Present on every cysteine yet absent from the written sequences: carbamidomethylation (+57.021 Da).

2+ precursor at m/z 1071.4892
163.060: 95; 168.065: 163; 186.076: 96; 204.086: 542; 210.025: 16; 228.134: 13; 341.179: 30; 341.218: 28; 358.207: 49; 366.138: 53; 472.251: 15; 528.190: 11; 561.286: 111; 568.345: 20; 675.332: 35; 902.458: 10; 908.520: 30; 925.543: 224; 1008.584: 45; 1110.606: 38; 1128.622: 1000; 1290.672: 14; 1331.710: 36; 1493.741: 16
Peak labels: 358.207 -> y3 +PNK | 472.251 -> y4 +N | 341.218 -> b3 +LLN | 568.345 -> b5 +IN | 341.179 -> y3-NH3 | 168.065 -> oxonium HexNAc-2H2O | 186.076 -> oxonium HexNAc-H2O | 204.086 -> oxonium HexNAc | 366.138 -> oxonium HexHexNAc | 528.190 -> oxonium Hex2HexNAc | 925.543 -> Y0 | 1128.622 -> Y1 | 1331.710 -> Y2 | 1493.741 -> Y3 | 228.134 -> int LN
Proposed peptides:
  LLNINPN(HexNAc2Hex5)K (confidence 0.90)
Elemental formula: C87H148N14O47
Monoisotopic mass: 2140.9621 Da
Explained intensity: 85%
Bond coverage: 3 of 7
Species: Homo sapiens
Precursor neutral mass: 2140.964 Da
Order not fixed by the main ion series: L1-N3, P6-K8

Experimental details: The sample is from Homo sapiens. Conditions of this sample: material: eccrine sweat; clinical group: healthy. Proteolytic enzyme: trypsin. Tandem mass spectra were obtained on Q Exactive Plus. The software merged each recognised isotope cluster into one peak at charge 1.